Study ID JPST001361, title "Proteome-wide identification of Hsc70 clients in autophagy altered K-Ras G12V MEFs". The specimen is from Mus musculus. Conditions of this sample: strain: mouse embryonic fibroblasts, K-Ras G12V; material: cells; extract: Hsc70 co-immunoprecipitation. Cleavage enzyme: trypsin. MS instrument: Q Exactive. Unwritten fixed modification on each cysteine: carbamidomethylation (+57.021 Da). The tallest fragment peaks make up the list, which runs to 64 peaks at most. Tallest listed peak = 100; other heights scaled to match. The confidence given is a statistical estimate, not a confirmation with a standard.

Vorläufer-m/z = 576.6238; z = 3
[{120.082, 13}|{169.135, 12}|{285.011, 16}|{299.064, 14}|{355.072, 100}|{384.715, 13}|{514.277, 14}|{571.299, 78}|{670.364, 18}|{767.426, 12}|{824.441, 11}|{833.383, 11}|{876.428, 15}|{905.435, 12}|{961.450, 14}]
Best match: TERFGQGGAGPVGGQGPR
Confidence: good, 90%
Mods: none
Molecular formula: C72H114N26O24
Precursor error: -0.2 ppm
Matched intensity: 48%
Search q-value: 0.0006
Source protein: Splicing factor, proline- and glutamine-rich (Sfpq, Q8VIJ6)
Order not shown by the fragments: T1-G8, G14-R18
Fragment annotation:
514.277  y(5)+
571.299  y(6)+
670.364  y(7)+
767.426  y(8)+
824.441  y(9)+
833.383  b(8)+
961.450  b(10)+
120.082  F immonium